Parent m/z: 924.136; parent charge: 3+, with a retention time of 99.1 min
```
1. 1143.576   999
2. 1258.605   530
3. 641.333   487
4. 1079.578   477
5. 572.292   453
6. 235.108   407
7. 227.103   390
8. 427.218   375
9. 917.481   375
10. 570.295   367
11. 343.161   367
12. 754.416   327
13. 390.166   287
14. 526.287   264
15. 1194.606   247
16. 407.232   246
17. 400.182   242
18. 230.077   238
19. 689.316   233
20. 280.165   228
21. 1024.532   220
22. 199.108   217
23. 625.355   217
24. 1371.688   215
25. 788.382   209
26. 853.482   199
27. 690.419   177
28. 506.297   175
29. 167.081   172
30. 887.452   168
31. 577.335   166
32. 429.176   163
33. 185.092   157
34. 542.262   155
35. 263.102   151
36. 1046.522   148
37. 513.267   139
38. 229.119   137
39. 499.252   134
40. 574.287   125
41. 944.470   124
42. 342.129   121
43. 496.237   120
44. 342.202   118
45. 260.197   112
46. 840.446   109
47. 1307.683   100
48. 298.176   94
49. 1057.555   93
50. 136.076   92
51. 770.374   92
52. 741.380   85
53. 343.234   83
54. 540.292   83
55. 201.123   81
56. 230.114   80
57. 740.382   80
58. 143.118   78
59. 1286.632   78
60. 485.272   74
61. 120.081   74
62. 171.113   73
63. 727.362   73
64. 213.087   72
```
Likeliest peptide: DFPSIEVVGINDLLDPEYLAYM(ox)LK
Posterior probability: 0.99
Monoisotopic mass: 2769.3823 Da
Matched intensity: 92%
Bond coverage: 17 of 23
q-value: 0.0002
Species: Candidatus Thiodictyon
Stretches of unproven order: D1-F2, P3-E6, N11-D12, L23-K24
Explained peaks:
120.08 immonium F
136.08 immonium Y
143.12 internal GI-CO
167.08 internal PS-H2O
171.11 internal GI
185.09 internal PS
199.11 internal PE-CO
201.12 internal SI
213.09 internal DP
227.10 internal PE
229.12 internal EV
230.08 internal ND
235.11 a2
260.20 y2
263.10 b2
280.17 internal PSI-H2O
298.18 internal PSI
342.13 internal DPE
342.20 internal IEV
343.16 internal IND
343.23 y3-CH4SO
390.17 internal PEY
400.18 internal GIND
407.23 y3
427.22 internal PSIE
429.18 b4-H2O
506.30 y4-CH4SO
526.29 internal PSIEV
540.29 y9-CH4SO^2
542.26 b5-H2O
570.30 y4
572.29 y9^2
574.29 internal PEYLA
577.34 y5-CH4SO
625.36 internal PSIEVV
641.33 y5
689.32 b6
690.42 y6-CH4SO
754.42 y6
770.37 b7-H2O
788.38 b7
853.48 y7-CH4SO
887.45 b8
917.48 y7
944.47 b9
1046.52 y8
1057.56 b10
1079.58 y9-CH4SO
1143.58 y9
1194.61 y10-CH4SO
1258.61 y10
1286.63 b12
1307.68 y11-CH4SO
1371.69 y11

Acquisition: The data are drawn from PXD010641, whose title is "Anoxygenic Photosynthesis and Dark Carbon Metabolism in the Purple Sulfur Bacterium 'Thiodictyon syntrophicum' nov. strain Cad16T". Taxon: Candidatus Thiodictyon syntrophicum str. Cad16. Sample details: strain: Cad16T; genome: GCA_002813775.1; material: cells from in situ dialysis bag culture; medium: autotrophic Pfennig's medium II; setting: Lake Cadagno chemocline, in situ. Enzymatic digestion was performed using trypsin. Instrument: Q Exactive (fragmentation by HCD).